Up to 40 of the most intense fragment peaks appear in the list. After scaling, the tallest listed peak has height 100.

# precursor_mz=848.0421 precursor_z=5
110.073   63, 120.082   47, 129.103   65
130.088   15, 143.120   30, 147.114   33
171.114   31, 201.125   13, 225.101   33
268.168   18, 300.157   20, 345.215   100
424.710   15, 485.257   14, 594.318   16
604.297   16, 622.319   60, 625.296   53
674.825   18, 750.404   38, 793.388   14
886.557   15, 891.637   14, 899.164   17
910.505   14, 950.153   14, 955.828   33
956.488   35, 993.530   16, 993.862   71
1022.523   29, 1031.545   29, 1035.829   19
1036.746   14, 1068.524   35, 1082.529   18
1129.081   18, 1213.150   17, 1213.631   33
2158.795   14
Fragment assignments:
y1 +K: 147.114
y7: 750.404
y10 +NSA: 1022.523
y26+++: 955.828
y1-H2O: 129.103
y1-NH3: 130.088
y21-H2O++: 1129.081
Imm-F: 120.082
Proposed sequence: FQKALEKGIEILTDMSRPVELSDRETLLNSATTSLNSK via the M+1 peak (0.40); FQ(+0.98)KALEKGIEILTDMSRPVELSDRETLLNSATTSLNSK (0.15)
The extra dalton could be deamidation or an isotope peak.
Observed mass: 4235.174 Da (M+1 peak)

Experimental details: The sample under study is from Homo sapiens. Spectra were acquired by HCD fragmentation.